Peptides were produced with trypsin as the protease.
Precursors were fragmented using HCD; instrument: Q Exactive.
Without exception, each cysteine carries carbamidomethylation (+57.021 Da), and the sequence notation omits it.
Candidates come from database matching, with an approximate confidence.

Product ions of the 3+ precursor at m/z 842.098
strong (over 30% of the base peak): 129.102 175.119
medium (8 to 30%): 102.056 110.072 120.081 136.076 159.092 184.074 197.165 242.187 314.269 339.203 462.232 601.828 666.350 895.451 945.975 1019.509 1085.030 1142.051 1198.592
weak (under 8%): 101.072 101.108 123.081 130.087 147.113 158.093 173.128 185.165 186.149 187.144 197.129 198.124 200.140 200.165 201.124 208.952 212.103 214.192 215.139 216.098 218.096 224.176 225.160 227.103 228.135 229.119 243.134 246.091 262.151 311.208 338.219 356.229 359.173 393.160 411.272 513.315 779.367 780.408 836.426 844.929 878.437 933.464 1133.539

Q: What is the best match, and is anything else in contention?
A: KLNMFTTELDELRTQLESAER
Assignment confidence: near certain, 99%
Alternatives: nothing close

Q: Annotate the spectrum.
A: imm Q 101.072, a1 101.108, imm E 102.056, imm F 120.081, y1-NH3 158.093, y1 175.119, internal LN-CO 200.140, internal LD-CO 201.124, a2 214.192, internal EL-CO 215.139, internal NM-CO 218.096, b2-H2O 224.176, b2-NH3 225.160, internal LN 228.135, internal LD 229.119, b2 242.187, internal EL 243.134, internal NM 246.091, b3-H2O 338.219, b3-NH3 339.203, b3 356.229, internal LNM 359.173, internal NMF 393.160, y4 462.232, y10²⁺ 601.828, y11²⁺ 666.350, y13²⁺ 780.408, y14²⁺ 844.929, y15²⁺ 895.451, y8 933.464, y16²⁺ 945.975, y17²⁺ 1019.509, y18²⁺ 1085.030, y19-NH3²⁺ 1133.539, y19²⁺ 1142.051, y20²⁺ 1198.592

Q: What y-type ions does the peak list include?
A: y1, y4, y8, y10, y11, y13, y14, y15, y16, y17, y18, y19 and y20.